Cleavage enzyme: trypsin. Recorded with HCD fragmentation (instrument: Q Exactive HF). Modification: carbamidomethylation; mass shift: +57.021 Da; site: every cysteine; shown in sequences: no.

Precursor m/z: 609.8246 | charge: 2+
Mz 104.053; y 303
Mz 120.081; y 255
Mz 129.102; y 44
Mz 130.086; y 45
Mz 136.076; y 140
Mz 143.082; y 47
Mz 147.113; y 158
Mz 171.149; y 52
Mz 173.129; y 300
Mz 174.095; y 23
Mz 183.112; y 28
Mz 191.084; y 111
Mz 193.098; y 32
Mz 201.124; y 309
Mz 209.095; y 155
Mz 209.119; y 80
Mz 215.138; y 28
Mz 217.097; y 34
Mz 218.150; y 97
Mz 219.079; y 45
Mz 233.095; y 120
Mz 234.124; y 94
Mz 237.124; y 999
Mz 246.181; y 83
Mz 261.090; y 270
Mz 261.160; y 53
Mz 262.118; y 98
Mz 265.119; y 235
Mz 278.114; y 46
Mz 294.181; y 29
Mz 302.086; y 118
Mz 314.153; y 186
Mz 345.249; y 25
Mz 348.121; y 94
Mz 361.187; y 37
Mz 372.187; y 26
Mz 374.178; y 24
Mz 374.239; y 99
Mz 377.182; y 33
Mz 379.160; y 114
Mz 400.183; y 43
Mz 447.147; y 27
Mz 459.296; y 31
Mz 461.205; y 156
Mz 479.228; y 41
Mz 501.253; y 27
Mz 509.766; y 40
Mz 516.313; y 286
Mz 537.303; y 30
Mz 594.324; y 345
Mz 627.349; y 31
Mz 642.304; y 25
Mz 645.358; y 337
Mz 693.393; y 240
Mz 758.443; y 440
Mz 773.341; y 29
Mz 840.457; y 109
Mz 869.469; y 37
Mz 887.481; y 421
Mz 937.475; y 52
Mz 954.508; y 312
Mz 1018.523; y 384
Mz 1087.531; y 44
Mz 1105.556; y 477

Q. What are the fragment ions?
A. 1105.556: y10; 758.443: y7; 887.481: y8; 1018.523: y9; 645.358: y6; 201.124: b2; 104.053: M immonium; 173.129: a2; 516.313: y5; 261.090: internal-ME; 314.153: b3-H2O; 147.113: y1; 461.205: b4; 233.095: internal-ME-CO; 191.084: internal-SM-CO; 348.121: internal-SME; 246.181: y2; 219.079: internal-SM; 130.086: y1-NH3; 129.102: y1-H2O; 400.183: internal-EGNV; 509.766: y9^2+; 869.469: y8-H2O; 627.349: y6-H2O; 459.296: y4; 183.112: b2-H2O; 501.253: y9-NH3^2+; 345.249: y3

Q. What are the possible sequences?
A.
1. ISMEIEGNVVK (prob. 99%)
Probable co-eluting peptide: TYNFVGYGVAK (2+, m/z 609.81): 218.150: y2; 265.119: b2; 374.239: y4; 379.160: b3; 537.303: y5; 594.324: y6; 693.393: y7; 840.457: y8; 954.508: y9